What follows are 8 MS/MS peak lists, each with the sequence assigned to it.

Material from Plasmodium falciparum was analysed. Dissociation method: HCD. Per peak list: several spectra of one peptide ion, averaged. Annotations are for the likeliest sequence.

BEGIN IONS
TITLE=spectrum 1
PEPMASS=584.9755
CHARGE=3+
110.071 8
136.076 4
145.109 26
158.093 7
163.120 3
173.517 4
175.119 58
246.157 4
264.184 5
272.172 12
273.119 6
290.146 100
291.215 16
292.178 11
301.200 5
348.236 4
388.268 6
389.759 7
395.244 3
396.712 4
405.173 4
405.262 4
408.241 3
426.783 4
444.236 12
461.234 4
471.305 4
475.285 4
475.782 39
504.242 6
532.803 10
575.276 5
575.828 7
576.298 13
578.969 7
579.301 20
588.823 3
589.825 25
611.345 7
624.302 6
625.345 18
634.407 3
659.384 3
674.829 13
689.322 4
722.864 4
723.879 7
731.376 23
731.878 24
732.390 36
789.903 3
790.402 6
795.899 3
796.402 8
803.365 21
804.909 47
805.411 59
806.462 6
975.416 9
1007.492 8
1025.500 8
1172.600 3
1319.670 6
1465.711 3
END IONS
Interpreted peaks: 175.119 -> y1 +R, 290.146 -> y2 +D, 405.173 -> y3 +D, 504.242 -> y4 +V, 575.276 -> y5 +A, 689.322 -> y6 +N, 803.365 -> y7 +N, 975.416 -> y9 +GD, 674.829 -> y11++ +TK[+144.1021], 731.376 -> y12++ +L, 292.178 -> b1 +[+144.1021]-F, 405.262 -> b2 +L, 389.759 -> b4++ +TK[+144.1021], 475.782 -> b6++ +GD, 532.803 -> b7++ +N, 589.825 -> b8++ +N, 625.345 -> b9++ +A, 732.390 -> b11++ +VD, 789.903 -> b12++ +D, 158.093 -> y1-NH3, 273.119 -> y2-NH3, 722.864 -> y12-NH3++, 723.879 -> b11-NH3++, 264.184 -> a1, 578.969 -> precursor-H2O+++, 579.301 -> precursor-NH3+++, 145.109 -> cleaved tag, 731.878 -> y12++ M+1, 790.402 -> b12++ M+1
Top candidate: [+144.1021]-FLTK[+144.1021]GDNNAVDDR
Match confidence: 0.99
Formula: C69[13C]6H121N21[15N]2O25
Calculated mass: 1751.9046 Da
Backbone bonds with an ion: 10 of 12

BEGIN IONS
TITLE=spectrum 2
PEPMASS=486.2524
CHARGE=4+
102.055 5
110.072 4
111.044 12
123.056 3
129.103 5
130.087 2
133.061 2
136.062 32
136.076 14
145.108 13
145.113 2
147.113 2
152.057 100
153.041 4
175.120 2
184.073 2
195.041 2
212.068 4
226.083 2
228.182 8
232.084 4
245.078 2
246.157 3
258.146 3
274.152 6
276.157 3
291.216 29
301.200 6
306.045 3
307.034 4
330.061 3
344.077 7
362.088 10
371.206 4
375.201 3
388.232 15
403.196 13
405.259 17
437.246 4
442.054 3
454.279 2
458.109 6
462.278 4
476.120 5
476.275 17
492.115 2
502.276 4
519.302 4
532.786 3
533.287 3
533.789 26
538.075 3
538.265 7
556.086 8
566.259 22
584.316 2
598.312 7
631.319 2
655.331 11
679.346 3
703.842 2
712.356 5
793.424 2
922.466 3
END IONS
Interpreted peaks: 291.216 -> y1 +K[+144.1021], 405.259 -> y2 +N, 519.302 -> y3 +N, 274.152 -> b1 +[+144.1021]-E, 403.196 -> b2 +E, 566.259 -> b3 +Y, 679.346 -> b4 +I, 476.275 -> b5++ +K[+144.1021], 533.789 -> b6++ +D, 598.312 -> b7++ +E, 655.331 -> b8++ +N, 712.356 -> b9++ +N, 388.232 -> y2-NH3, 502.276 -> y3-NH3, 703.842 -> b9-NH3++, 246.157 -> a1, 375.201 -> a2, 538.265 -> a3, 245.078 -> DE internal, 631.319 -> K[+144.1021]DEN internal, 102.055 -> E immonium, 136.076 -> Y immonium, 145.108 -> cleaved tag
Top candidate: [+144.1021]-EEYIK[+144.1021]DENNNNK[+144.1021]
Match confidence: 0.99
Formula: C74[13C]9H132N21[15N]3O29
Calculated mass: 1940.9805 Da
Backbone bonds with an ion: 11 of 11

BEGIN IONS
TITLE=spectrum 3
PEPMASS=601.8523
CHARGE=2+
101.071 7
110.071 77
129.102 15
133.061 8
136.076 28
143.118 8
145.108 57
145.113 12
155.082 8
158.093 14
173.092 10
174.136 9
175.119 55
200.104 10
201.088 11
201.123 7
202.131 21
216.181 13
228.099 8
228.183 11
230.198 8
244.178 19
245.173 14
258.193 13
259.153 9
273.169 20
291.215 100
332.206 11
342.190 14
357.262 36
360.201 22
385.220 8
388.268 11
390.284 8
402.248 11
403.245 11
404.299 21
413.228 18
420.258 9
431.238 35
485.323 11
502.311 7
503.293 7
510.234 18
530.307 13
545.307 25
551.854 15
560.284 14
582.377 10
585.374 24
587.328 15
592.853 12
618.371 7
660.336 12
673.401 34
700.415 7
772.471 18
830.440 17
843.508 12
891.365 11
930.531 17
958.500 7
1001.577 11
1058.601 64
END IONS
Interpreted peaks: 175.119 -> y1 +R, 402.248 -> y4 +AGV, 503.293 -> y5 +T, 673.401 -> y7 +GL, 772.471 -> y8 +V, 843.508 -> y9 +A, 930.531 -> y10 +S, 1001.577 -> y11 +A, 202.131 -> b1 +[+144.1021]-G, 273.169 -> b2 +A, 360.201 -> b3 +S, 431.238 -> b4 +A, 530.307 -> b5 +V, 587.328 -> b6 +G, 700.415 -> b7 +L, 158.093 -> y1-NH3, 385.220 -> y4-NH3, 342.190 -> b3-H2O, 413.228 -> b4-H2O, 174.136 -> a1, 245.173 -> a2, 332.206 -> a3, 403.245 -> a4, 502.311 -> a5, 592.853 -> precursor-H2O++, 145.108 -> cleaved tag
Top candidate: [+144.1021]-GASAVGLTAGVR
Match confidence: 0.99
Formula: C48[13C]3H91N16[15N]O16
Calculated mass: 1201.6901 Da
Backbone bonds with an ion: 9 of 11

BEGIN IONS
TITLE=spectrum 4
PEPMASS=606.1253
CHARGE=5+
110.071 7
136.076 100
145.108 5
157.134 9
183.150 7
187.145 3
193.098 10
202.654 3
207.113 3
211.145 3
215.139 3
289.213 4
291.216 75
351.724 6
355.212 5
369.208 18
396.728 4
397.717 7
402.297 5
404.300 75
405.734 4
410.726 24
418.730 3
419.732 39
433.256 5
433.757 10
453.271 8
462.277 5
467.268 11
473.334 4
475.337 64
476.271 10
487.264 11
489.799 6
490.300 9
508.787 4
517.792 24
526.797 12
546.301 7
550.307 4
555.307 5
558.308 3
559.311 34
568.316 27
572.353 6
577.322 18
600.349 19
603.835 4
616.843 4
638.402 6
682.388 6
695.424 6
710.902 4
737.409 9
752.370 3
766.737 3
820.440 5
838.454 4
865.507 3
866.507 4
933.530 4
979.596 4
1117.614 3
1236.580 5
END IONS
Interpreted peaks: 291.216 -> y1 +K[+144.1021], 404.300 -> y2 +L, 202.654 -> y2++, 475.337 -> y3 +A, 638.402 -> y4 +Y, 695.424 -> y5 +G, 487.264 -> b3 +[+144.1021]-DLN, 600.349 -> b4 +I, 737.409 -> b5 +H, 369.208 -> b5++, 838.454 -> b6 +T, 419.732 -> b6++, 476.271 -> b7++ +I, 526.797 -> b8++ +T, 577.322 -> b9++ +T, 682.388 -> b11++ +PL, 710.902 -> b12++ +G, 355.212 -> b2-H2O, 820.440 -> b6-H2O, 410.726 -> b6-H2O++, 933.530 -> b7-H2O, 467.268 -> b7-H2O++, 517.792 -> b8-H2O++, 568.316 -> b9-H2O++, 616.843 -> b10-H2O++, 572.353 -> a4, 183.150 -> PL-CO internal, 187.145 -> TI-CO internal, 211.145 -> PL internal, 215.139 -> TI internal, 110.071 -> H immonium, 136.076 -> Y immonium, 145.108 -> cleaved tag
Top candidate: [+144.1021]-DLNIHTITTPLGSQLSHAAGC[+57.0215]GYALK[+144.1021]
Match confidence: 0.99
Formula: C127[13C]6H216N36[15N]2O40S
Calculated mass: 3025.5899 Da
Backbone bonds with an ion: 14 of 25

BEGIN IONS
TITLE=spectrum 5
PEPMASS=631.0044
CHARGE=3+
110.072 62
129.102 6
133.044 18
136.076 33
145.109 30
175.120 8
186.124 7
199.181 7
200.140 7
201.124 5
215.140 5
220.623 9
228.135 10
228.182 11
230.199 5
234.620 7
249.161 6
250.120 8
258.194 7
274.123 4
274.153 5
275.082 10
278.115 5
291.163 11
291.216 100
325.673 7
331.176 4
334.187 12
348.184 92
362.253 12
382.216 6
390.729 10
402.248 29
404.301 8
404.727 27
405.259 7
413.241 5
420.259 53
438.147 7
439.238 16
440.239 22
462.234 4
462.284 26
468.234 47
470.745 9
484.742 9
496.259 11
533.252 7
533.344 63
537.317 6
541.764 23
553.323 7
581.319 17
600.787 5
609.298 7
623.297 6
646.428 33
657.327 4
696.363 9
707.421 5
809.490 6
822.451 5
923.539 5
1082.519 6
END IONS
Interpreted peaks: 291.216 -> y1 +K[+144.1021], 420.259 -> y2 +E, 533.344 -> y3 +I, 646.428 -> y4 +L, 809.490 -> y5 +Y, 923.539 -> y6 +N, 274.153 -> b1 +[+144.1021]-E, 331.176 -> b2 +G, 468.234 -> b3 +H, 234.620 -> b3++, 581.319 -> b4 +L, 291.163 -> b4++, 348.184 -> b5++ +N, 404.727 -> b6++ +L, 484.742 -> b7++ +C[+57.0215], 1082.519 -> b8 +N, 541.764 -> b8++, 623.297 -> b9++ +Y, 402.248 -> y2-H2O, 533.252 -> b8-NH3++, 440.239 -> a3, 553.323 -> a4, 200.140 -> LN-CO internal, 228.135 -> LN internal, 250.120 -> NY-CO internal, 274.123 -> LC[+57.0215] internal, 275.082 -> C[+57.0215]N internal, 278.115 -> NY internal, 438.147 -> C[+57.0215]NY internal, 110.072 -> H immonium, 133.044 -> C(cam) immonium, 136.076 -> Y immonium, 145.109 -> cleaved tag
Top candidate: [+144.1021]-EGHLNLC[+57.0215]NYLIEK[+144.1021]
Match confidence: 0.99
Formula: C78[13C]6H135N21[15N]2O24S
Calculated mass: 1889.9913 Da
Backbone bonds with an ion: 12 of 12

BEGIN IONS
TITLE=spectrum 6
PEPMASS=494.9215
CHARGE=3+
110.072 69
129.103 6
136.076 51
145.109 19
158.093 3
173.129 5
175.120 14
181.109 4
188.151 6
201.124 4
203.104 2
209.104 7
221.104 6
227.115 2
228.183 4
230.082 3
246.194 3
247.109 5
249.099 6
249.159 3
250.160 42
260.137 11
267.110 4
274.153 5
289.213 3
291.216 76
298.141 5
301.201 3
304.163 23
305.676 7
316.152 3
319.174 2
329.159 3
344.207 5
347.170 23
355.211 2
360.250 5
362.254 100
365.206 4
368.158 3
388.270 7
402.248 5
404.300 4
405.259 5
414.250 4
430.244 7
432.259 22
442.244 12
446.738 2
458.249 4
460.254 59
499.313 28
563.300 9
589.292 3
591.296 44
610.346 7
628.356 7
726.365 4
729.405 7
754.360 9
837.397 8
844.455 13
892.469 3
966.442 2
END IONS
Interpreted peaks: 291.216 -> y1 +K[+144.1021], 362.254 -> y2 +A, 499.313 -> y3 +H, 250.160 -> y3++, 628.356 -> y4 +E, 729.405 -> y5 +T, 365.206 -> y5++, 892.469 -> y6 +Y, 446.738 -> y6++, 260.137 -> b1 +[+144.1021]-D, 347.170 -> b2 +S, 460.254 -> b3 +I, 591.296 -> b4 +M, 754.360 -> b5 +Y, 610.346 -> y4-H2O, 305.676 -> y4-H2O++, 329.159 -> b2-H2O, 442.244 -> b3-H2O, 837.397 -> b6-H2O, 966.442 -> b7-H2O, 319.174 -> a2, 432.259 -> a3, 563.300 -> a4, 726.365 -> a5, 173.129 -> SI-CO internal, 181.109 -> HA-CO internal, 201.124 -> SI internal, 209.104 -> HA internal, 249.099 -> EH-H2O internal, 267.110 -> EH internal, 368.158 -> TEH internal, 110.072 -> H immonium, 136.076 -> Y immonium, 145.109 -> cleaved tag
Top candidate: [+144.1021]-DSIMYTEHAK[+144.1021]
Match confidence: 0.99
Formula: C59[13C]6H103N15[15N]2O20S
Calculated mass: 1481.7428 Da
Backbone bonds with an ion: 9 of 9

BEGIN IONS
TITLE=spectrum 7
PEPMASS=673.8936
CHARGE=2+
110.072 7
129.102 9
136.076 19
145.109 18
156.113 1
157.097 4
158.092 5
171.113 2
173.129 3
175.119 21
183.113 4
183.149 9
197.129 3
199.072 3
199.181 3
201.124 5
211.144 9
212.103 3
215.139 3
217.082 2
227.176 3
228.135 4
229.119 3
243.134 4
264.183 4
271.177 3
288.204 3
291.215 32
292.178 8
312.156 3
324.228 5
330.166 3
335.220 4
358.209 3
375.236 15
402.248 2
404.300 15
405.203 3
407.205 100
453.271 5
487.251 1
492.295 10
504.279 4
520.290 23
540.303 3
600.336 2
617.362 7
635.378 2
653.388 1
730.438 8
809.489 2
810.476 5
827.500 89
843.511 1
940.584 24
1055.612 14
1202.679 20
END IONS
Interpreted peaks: 175.119 -> y1 +R, 288.204 -> y2 +L, 375.236 -> y3 +S, 504.279 -> y4 +E, 827.500 -> y7 +PIL, 940.584 -> y8 +I, 1055.612 -> y9 +D, 292.178 -> b1 +[+144.1021]-F, 407.205 -> b2 +D, 520.290 -> b3 +I, 843.511 -> b6 +PIL, 158.092 -> y1-NH3, 271.177 -> y2-NH3, 358.209 -> y3-NH3, 487.251 -> y4-NH3, 600.336 -> y5-NH3, 809.489 -> y7-H2O, 810.476 -> y7-NH3, 264.183 -> a1, 492.295 -> a3, 173.129 -> SL-CO internal, 183.113 -> SL-H2O internal, 183.149 -> IP-CO internal, 199.072 -> ES-H2O internal, 199.181 -> IL-CO internal, 201.124 -> SL internal, 211.144 -> IP internal, 215.139 -> LE-CO internal, 217.082 -> ES internal, 227.176 -> IL internal, 229.119 -> DI internal, 243.134 -> LE internal, 312.156 -> LES-H2O internal, 324.228 -> IPI internal, 330.166 -> LES internal, 453.271 -> PILE internal, 540.303 -> PILES internal, 653.388 -> PILESL internal, 145.109 -> cleaved tag
Top candidate: [+144.1021]-FDIPILESLR
Match confidence: 0.99
Formula: C60[13C]3H103N14[15N]O17
Calculated mass: 1345.7727 Da
Backbone bonds with an ion: 7 of 9

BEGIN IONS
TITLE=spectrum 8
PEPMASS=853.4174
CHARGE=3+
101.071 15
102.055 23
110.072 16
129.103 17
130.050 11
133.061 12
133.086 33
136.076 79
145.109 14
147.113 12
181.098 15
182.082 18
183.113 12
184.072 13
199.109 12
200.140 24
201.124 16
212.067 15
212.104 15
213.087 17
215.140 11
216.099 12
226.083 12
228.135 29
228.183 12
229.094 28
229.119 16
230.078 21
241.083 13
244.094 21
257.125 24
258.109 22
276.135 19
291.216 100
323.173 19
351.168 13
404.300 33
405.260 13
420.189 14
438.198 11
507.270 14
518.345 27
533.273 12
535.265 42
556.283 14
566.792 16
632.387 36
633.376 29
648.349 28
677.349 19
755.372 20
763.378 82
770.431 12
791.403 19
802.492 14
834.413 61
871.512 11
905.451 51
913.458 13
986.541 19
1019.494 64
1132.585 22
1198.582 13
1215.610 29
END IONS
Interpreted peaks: 291.216 -> y1 +K[+144.1021], 404.300 -> y2 +L, 518.345 -> y3 +N, 632.387 -> y4 +N, 802.492 -> y6 +GL, 535.265 -> b3 +[+144.1021]-ENF, 648.349 -> b4 +L, 763.378 -> b5 +D, 834.413 -> b6 +A, 905.451 -> b7 +A, 1019.494 -> b8 +N, 1132.585 -> b9 +L, 871.512 -> y7-H3PO4, 986.541 -> y8-H3PO4, 1215.610 -> y10-H3PO4, 507.270 -> a3, 200.140 -> NL-CO internal, 201.124 -> LD-CO internal, 228.135 -> NL internal, 229.094 -> NN internal, 229.119 -> LD internal, 230.078 -> ND internal, 257.125 -> AAN internal, 258.109 -> DAA internal, 102.055 -> E immonium, 145.109 -> cleaved tag
Top candidate: [+144.1021]-ENFLDAANLINDDS[+79.9663]GLNNLK[+144.1021]
Match confidence: 0.99
Formula: C101[13C]6H173N28[15N]2O40P
Calculated mass: 2557.2305 Da
Backbone bonds with an ion: 12 of 19